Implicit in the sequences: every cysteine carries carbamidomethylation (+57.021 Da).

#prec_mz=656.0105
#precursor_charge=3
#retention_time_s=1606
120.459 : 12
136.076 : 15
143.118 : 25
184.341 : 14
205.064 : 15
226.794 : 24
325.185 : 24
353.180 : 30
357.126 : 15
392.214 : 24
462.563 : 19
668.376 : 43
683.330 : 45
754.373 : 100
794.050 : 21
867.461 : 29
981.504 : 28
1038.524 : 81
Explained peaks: {"y4": 392.21, "y6": 683.33, "y7": 754.37, "y8": 867.46, "y10": 981.50, "y11": 1038.52, "b8": 668.38, "b4-17": 353.18, "int. M(+15.99)G": 205.06, "imm(Y)": 136.08}
First choice: QAAVLGAGIM(+15.99)GGGIAYQSASK [very likely]
PTMs: oxidation on M10; Error: +5.4 ppm; Bonds covered: 7 of 20; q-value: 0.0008; Precursor neutral mass: 1965.010 Da; Order not fixed by the main ion series: Q1-G8, I9-M10, Y16-Q17, S18-K21

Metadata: The protein sample was treated with trypsin for digestion. The mass spectrometer was Orbitrap Exploris 240.